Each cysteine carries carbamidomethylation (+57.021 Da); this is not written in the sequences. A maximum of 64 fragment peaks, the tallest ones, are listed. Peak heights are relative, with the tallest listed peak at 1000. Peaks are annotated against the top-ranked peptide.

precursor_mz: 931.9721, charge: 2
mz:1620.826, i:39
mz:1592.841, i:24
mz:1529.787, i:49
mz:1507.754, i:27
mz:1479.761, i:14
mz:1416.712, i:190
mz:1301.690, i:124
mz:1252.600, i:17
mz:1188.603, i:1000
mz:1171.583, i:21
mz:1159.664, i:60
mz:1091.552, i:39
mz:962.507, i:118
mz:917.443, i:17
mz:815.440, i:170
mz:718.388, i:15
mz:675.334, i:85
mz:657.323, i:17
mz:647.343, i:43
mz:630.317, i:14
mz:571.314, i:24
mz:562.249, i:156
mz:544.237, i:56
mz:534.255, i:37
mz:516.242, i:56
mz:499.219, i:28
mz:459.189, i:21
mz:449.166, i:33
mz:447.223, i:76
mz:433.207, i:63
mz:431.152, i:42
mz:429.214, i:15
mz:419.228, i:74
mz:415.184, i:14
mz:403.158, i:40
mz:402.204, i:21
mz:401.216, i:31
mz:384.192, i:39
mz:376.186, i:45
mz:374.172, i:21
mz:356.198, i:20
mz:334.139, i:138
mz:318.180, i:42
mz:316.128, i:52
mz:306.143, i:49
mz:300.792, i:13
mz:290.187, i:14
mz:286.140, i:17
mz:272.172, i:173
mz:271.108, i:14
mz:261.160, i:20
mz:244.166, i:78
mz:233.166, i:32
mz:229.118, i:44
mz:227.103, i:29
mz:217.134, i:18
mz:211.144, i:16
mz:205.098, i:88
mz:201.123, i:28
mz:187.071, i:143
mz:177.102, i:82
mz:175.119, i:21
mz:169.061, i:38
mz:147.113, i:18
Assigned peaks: 175.119 y(1) +R | 272.172 y(2) +P | 401.216 y(3) +E | 571.314 y(5) +GL | 718.388 y(6) +F | 815.440 y(7) +P | 962.507 y(8) +F | 1091.552 y(9) +E | 1188.603 y(10) +P | 1301.690 y(11) +L | 1416.712 y(12) +D | 1529.787 y(13) +I | 187.071 b(2) +Q[+0.9840]G | 334.139 b(3) +F | 447.223 b(4) +I | 562.249 b(5) +D | 675.334 b(6) +L | 384.192 y(3)-NH3 | 1171.583 y(10)-NH3 | 169.061 b(2)-H2O | 316.128 b(3)-H2O | 429.214 b(4)-H2O | 544.237 b(5)-H2O | 657.323 b(6)-H2O | 306.143 a(3) | 419.228 a(4) | 534.255 a(5) | 647.343 a(6) | 177.102 int. GF-CO | 201.123 int. ID-CO | 205.098 int. GF | 211.144 int. LP | 227.103 int. PE | 229.118 int. ID | 233.166 int. FI-CO | 261.160 int. FI | 318.180 int. GFI | 374.172 int. PEF | 376.186 int. FID | 433.207 int. GFID
Ranked matches:
* Q[+0.9840]GFIDLPEFPFGLEPR | 99%
Molecular formula: C89H127N19O25
Monoisotopic mass: 1861.9251 Da
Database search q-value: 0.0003
Measured neutral mass: 1861.930 Da

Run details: The sample material stems from Rattus norvegicus. The sample: strain: Sprague-Dawley; material: liver; treatment: disulfiram; dose: 100 mg/kg body weight; medium: standard diet; time: 12 weeks. Cleaved with trypsin. MS instrument: Q Exactive | fragmentation: HCD.